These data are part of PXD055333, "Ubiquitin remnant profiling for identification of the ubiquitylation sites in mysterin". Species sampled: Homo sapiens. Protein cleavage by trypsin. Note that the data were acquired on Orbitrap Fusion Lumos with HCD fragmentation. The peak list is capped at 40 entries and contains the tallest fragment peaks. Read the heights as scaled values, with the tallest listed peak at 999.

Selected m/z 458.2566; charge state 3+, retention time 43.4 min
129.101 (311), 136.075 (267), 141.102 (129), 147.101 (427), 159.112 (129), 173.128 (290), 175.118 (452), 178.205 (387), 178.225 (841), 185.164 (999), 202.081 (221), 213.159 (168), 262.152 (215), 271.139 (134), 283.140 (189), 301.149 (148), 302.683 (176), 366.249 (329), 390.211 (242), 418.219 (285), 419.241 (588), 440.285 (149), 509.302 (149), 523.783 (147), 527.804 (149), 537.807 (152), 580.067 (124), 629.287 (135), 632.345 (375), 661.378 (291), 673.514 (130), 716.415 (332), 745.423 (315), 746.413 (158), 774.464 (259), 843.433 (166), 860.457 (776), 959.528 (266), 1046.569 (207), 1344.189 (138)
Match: VINSVDIK[+114.0429]QSR
Assignment confidence: confident, 99%
Mods: a diglycine remnant of ubiquitin on K8
Explained intensity: 41%
Cleavages seen: 9 of 10
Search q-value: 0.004
Protein match: WD repeat-containing protein 1 (WDR1, O75083)
Residues: 148-158
Taxon: Homo sapiens
Order taken from the database: V1-I2
Interpreted peaks:
129.101 311 ?
136.075 267 ?
141.102 129 ?
147.101 427 ?
159.112 129 ?
173.128 290 ?
175.118 452 y1
178.205 387 ?
178.225 841 ?
185.164 999 a2
202.081 221 ?
213.159 168 b2
262.152 215 y2
271.139 134 ?
283.140 189 int(NSV-H2O)
301.149 148 int(NSV)
302.683 176 ?
366.249 329 ?
390.211 242 y3
418.219 285 ?
419.241 588 ?
440.285 149 ?
509.302 149 ?
523.783 147 y8(2+)
527.804 149 ?
537.807 152 ?
580.067 124 ?
629.287 135 ?
632.345 375 y4
661.378 291 ?
673.514 130 ?
716.415 332 ?
745.423 315 y5
746.413 158 ?
774.464 259 ?
843.433 166 y6-NH3
860.457 776 y6
959.528 266 y7
1046.569 207 y8
1344.189 138 ?